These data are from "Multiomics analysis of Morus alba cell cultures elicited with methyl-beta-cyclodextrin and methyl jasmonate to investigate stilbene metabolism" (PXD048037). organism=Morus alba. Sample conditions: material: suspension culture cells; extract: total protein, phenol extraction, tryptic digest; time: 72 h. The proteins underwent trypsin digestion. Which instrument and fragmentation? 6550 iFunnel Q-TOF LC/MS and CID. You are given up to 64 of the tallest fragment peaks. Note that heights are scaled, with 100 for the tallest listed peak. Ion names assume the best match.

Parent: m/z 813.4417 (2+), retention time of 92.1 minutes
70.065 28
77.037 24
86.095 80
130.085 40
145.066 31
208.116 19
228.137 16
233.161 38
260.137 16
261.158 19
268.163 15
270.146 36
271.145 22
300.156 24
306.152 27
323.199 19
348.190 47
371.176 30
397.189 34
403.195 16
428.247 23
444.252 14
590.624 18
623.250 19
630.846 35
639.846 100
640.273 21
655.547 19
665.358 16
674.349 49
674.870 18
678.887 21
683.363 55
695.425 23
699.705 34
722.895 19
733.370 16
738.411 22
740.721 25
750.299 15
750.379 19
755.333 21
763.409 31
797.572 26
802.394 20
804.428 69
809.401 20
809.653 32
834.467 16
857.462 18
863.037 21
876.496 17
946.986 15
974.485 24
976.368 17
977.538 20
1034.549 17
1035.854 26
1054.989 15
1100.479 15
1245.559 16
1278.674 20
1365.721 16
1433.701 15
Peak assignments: y2 at 306.152 | y7 at 763.409 | y8 at 876.496 | y9 at 977.538 | y10 at 1034.549 | y12 at 1278.674 | y12++ at 639.846 | y13 at 1365.721 | y13++ at 683.363 | b2 at 261.158 | b3 at 348.190 | b7 at 750.379 | y12-H2O++ at 630.846 | y13-H2O++ at 674.349 | a2 at 233.161 | prec-H2O++ at 804.428 | int PFGT at 403.195 | Imm-P at 70.065 | Imm-L/I at 86.095
Peptide call: LFSPFGTITSAVVMR (0.90)
Modifications: none | Theoretical neutral mass: 1624.8647 Da | Error: +2.5 ppm | Intensity explained: 42% | Bonds covered: 7 of 14 | Observed mass: 1624.869 Da | Order not shown by the fragments: L1-F2, P4-F5, T9-V13, M14-R15